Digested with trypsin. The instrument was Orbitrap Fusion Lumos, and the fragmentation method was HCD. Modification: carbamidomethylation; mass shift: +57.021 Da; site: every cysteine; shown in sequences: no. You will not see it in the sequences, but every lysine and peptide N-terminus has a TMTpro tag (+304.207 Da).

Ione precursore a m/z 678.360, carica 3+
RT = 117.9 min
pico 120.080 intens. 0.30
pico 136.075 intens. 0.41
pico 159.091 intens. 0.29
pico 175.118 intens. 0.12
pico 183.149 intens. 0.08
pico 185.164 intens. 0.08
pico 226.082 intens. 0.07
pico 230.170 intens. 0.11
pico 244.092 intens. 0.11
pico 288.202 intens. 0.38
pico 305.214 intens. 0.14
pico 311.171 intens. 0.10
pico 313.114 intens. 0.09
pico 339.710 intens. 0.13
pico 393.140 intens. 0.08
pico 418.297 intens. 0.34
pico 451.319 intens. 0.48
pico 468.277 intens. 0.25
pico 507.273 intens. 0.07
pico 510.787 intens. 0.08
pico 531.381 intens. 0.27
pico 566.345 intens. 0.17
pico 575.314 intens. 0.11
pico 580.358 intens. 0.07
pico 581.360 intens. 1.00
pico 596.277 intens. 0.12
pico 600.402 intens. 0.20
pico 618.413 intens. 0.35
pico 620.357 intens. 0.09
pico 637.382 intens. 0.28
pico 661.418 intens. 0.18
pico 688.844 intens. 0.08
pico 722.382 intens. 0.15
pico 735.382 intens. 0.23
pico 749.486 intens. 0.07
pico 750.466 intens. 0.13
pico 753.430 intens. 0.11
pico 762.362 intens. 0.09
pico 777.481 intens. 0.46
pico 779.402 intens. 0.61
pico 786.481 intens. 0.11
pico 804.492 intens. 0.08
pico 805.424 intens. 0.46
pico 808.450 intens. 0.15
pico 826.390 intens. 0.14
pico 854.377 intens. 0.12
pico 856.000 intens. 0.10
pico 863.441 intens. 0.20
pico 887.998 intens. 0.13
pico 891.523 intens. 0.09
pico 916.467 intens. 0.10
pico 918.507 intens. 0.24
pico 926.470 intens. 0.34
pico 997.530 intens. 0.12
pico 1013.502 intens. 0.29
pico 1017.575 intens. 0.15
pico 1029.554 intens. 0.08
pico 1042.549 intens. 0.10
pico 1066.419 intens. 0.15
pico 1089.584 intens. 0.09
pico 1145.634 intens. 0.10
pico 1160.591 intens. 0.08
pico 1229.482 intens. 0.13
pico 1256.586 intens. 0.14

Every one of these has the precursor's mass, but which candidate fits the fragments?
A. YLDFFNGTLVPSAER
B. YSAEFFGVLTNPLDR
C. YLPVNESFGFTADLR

Answer: C (YLPVNESFGFTADLR). b and y ions that find a matching peak: 3 for A, 2 for B and 12 for C.

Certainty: firm, 99%
What each peak is:
175.118 → y1
288.202 → y2
575.314 → y5
722.382 → y6
779.402 → y7
926.470 → y8
1013.502 → y9
1256.586 → y11
468.277 → b1
581.360 → b2
777.481 → b4
891.523 → b5
1089.584 → b7-H2O
749.486 → a4
311.171 → internal-PVN
120.080 → imm(F)
136.075 → imm(Y)
305.214 → intact tag